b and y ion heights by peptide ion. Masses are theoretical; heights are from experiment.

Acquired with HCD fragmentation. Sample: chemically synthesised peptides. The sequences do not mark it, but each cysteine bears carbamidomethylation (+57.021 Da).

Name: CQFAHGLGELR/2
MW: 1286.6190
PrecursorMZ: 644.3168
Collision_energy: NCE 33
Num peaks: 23
175.119 18 y(1)+
288.203 30 y(2)+
289.096 45 b(2)+
294.179 1 y(5)++
391.219 17 y(7)++
417.246 1 y(3)+
426.738 4 y(8)++
436.165 25 b(3)+
474.267 11 y(4)+
500.272 8 y(9)++
507.202 7 b(4)+
557.261 1 b(10)++
564.301 2 y(10)++
587.351 7 y(5)+
644.373 100 y(6)+
701.282 3 b(6)+
781.432 47 y(7)+
814.366 4 b(7)+
852.469 34 y(8)+
871.388 1 b(8)+
999.537 30 y(9)+
1113.515 2 b(10)+
1127.596 1 y(10)+

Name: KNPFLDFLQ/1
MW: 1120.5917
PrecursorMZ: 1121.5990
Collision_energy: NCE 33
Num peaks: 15
147.076 23 y(1)+
243.145 43 b(2)+
260.160 20 y(2)+
340.198 9 b(3)+
407.229 7 y(3)+
487.266 29 b(4)+
522.256 5 y(4)+
600.350 57 b(5)+
635.340 10 y(5)+
715.377 76 b(6)+
782.408 4 y(6)+
862.446 61 b(7)+
879.461 100 y(7)+
975.530 69 b(8)+
993.504 7 y(8)+

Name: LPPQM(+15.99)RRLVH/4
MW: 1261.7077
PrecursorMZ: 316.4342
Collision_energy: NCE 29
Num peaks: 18
156.077 44 y(1)+
211.144 4 b(2)+
255.145 4 y(2)+
262.669 1 y(4)++
319.180 2 y(7)+++
336.864 2 b(8)+++
340.719 3 y(5)++
351.531 73 y(8)+++
368.229 6 y(3)+
370.200 1 b(6)++
383.882 40 y(9)+++
414.237 2 y(6)++
436.255 1 b(4)+
448.250 1 b(7)++
478.266 10 y(7)++
504.792 1 b(8)++
524.330 2 y(4)+
526.793 100 y(8)++

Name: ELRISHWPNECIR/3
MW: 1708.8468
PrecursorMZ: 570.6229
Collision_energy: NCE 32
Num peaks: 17
175.119 10 y(1)+
288.203 2 y(2)+
368.709 10 b(6)++
394.690 23 y(6)++
399.235 1 b(3)+
461.748 11 b(7)++
487.729 5 y(7)++
510.275 2 b(8)++
512.319 1 b(4)+
577.276 6 y(4)+
599.351 7 b(5)+
691.319 15 y(5)+
734.367 1 y(11)++
736.410 69 b(6)+
788.372 100 y(6)+
922.489 11 b(7)+
974.451 5 y(7)+

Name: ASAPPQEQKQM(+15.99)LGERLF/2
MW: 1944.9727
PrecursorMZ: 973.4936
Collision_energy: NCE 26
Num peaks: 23
327.166 3 b(4)+
435.271 4 y(3)+
552.278 1 b(6)+
621.336 4 y(5)+
663.330 1 b(12)++
681.320 3 b(7)+
734.420 2 y(6)+
761.888 1 y(12)++
809.379 2 b(8)+
810.414 4 y(13)++
834.412 2 b(15)++
858.941 100 y(14)++
881.455 2 y(7)+
890.954 7 b(16)++
894.459 19 y(15)++
937.975 3 y(16)++
1009.514 3 y(8)+
1065.532 1 b(10)+
1137.609 3 y(9)+
1265.667 3 y(10)+
1325.652 1 b(12)+
1394.710 2 y(11)+
1619.821 4 y(13)+

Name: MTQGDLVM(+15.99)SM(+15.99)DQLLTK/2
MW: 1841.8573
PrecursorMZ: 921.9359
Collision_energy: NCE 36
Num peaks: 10
147.113 59 y(1)+
233.095 18 b(2)+
248.160 100 y(2)+
361.245 62 y(3)+
474.329 53 y(4)+
533.202 36 b(5)+
602.387 45 y(5)+
717.414 33 y(6)+
951.482 36 y(8)+
1098.517 28 y(9)+

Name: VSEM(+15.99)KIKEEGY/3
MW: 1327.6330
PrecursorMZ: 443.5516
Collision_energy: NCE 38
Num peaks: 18
182.081 100 y(1)+
187.108 9 b(2)+
239.103 47 y(2)+
316.150 1 b(3)+
368.145 3 y(3)+
433.735 4 y(7)++
463.186 1 b(4)+
497.188 3 y(4)+
507.252 10 y(8)++
571.774 1 y(9)++
574.287 5 b(10)++
591.281 1 b(5)+
615.290 6 y(10)++
625.283 33 y(5)+
704.365 1 b(6)+
738.367 19 y(6)+
866.462 12 y(7)+
1013.497 3 y(8)+

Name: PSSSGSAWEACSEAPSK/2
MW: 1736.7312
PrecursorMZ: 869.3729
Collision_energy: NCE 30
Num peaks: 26
147.113 11 y(1)+
185.092 28 b(2)+
234.145 12 y(2)+
272.124 12 b(3)+
331.198 100 y(3)+
359.156 7 b(4)+
402.235 46 y(4)+
416.178 3 b(5)+
503.210 11 b(6)+
574.247 12 b(7)+
618.309 18 y(6)+
760.326 13 b(8)+
778.340 28 y(7)+
849.377 49 y(8)+
889.369 15 b(9)+
960.406 13 b(10)+
978.420 55 y(9)+
1164.499 58 y(10)+
1235.536 24 y(11)+
1322.568 18 y(12)+
1336.511 7 b(13)+
1379.590 28 y(13)+
1407.548 15 b(14)+
1466.622 16 y(14)+
1553.654 18 y(15)+
1640.686 14 y(16)+

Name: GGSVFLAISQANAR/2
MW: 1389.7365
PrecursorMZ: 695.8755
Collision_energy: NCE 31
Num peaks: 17
175.119 9 y(1)+
202.082 8 b(3)+
246.156 11 y(2)+
301.151 10 b(4)+
360.199 6 y(3)+
431.236 12 y(4)+
448.219 6 b(5)+
559.295 19 y(5)+
561.303 4 b(6)+
632.340 9 b(7)+
646.327 77 y(6)+
745.424 3 b(8)+
759.411 65 y(7)+
830.448 100 y(8)+
943.532 55 y(9)+
1031.552 1 b(11)+
1090.600 43 y(10)+

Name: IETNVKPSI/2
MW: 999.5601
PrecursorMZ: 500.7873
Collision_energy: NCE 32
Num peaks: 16
132.102 10 y(1)+
219.134 8 y(2)+
243.134 100 b(2)+
316.187 53 y(3)+
344.182 8 b(3)+
379.724 3 y(7)++
435.240 3 b(8)++
444.282 64 y(4)+
458.225 3 b(4)+
543.350 17 y(5)+
557.293 4 b(5)+
657.393 21 y(6)+
758.441 91 y(7)+
782.441 2 b(7)+
869.473 20 b(8)+
887.483 33 y(8)+

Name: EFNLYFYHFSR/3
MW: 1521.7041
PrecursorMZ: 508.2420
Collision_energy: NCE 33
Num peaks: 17
175.119 12 y(1)+
262.151 17 y(2)+
273.643 71 y(4)++
277.118 8 b(2)+
355.174 52 y(5)++
409.219 64 y(3)+
428.709 97 y(6)++
504.245 1 b(4)+
510.240 85 y(7)++
546.278 96 y(4)+
566.782 18 y(8)++
623.804 7 y(9)++
697.338 1 y(10)++
709.342 100 y(5)+
856.410 73 y(6)+
1019.473 40 y(7)+
1132.557 2 y(8)+

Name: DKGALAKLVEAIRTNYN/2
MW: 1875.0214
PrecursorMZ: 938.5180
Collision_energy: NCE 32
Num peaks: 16
133.061 100 y(1)+
372.188 37 b(4)+
485.272 39 b(5)+
556.309 49 b(6)+
667.316 32 y(5)+
684.404 40 b(7)+
797.488 40 b(8)+
816.957 22 y(15)++
851.437 33 y(7)+
872.491 40 b(16)++
881.005 63 y(16)++
980.480 69 y(8)+
1079.548 88 y(9)+
1192.632 95 y(10)+
1320.727 45 y(11)+
1391.764 53 y(12)+